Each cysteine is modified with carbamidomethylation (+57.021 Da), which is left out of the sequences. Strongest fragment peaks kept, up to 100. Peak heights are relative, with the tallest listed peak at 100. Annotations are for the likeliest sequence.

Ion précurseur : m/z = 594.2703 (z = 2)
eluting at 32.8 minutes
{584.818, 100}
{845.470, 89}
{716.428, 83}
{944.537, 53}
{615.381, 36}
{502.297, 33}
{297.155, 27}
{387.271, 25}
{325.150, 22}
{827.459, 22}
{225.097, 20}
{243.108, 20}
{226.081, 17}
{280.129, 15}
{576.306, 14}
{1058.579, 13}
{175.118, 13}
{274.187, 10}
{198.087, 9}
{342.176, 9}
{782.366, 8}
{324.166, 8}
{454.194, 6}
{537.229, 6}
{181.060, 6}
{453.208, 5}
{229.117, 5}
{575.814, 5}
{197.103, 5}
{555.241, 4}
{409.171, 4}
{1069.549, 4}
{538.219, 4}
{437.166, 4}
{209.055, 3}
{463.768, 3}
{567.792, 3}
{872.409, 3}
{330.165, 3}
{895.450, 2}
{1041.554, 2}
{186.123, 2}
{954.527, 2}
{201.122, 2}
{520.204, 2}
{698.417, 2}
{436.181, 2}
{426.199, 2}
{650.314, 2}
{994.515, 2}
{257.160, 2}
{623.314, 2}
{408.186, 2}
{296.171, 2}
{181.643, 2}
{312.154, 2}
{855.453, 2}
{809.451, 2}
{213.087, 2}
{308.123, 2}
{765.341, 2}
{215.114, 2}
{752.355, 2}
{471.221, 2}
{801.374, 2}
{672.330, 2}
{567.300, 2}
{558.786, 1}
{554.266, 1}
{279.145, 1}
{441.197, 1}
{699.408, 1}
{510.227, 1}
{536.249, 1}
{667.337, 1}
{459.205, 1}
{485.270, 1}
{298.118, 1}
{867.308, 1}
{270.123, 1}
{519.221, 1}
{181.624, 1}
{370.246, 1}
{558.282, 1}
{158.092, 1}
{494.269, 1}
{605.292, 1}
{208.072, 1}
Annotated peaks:
672.330,y5
801.374,y6
872.409,y7
298.118,b2-H2O
Candidate: EWAEYQSFK - 90%
Mods: none; Elemental formula: C56H74N12O17; Calculated mass: 1186.5295 Da; Precursor error: -2.9 ppm; Matched intensity: 1%; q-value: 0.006; Protein match: Chromatin-remodeling ATPase INO80 (INO80, P53115); Protein's organism: Saccharomyces cerevisiae
Probable second peptide in the scan: QNVETLDIVR, 2+, precursor 593.82. Ions: y1 175.118, b2 243.108, y2 274.187, b3 342.176, y3 387.271, b4 471.221, y4 502.297, y5 615.381, y6 716.428, y7 845.470, y8 944.537, y9 1058.579

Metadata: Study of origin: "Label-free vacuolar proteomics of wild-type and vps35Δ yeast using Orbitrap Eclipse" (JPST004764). Material from Saccharomyces cerevisiae was analysed. Experimental condition: strain: BY4741; material: isolated vacuoles; genotype: vps35 deletion; time: stationary phase. Proteins were digested with trypsin. Instrument used: Orbitrap Eclipse. Fragmentation used: HCD.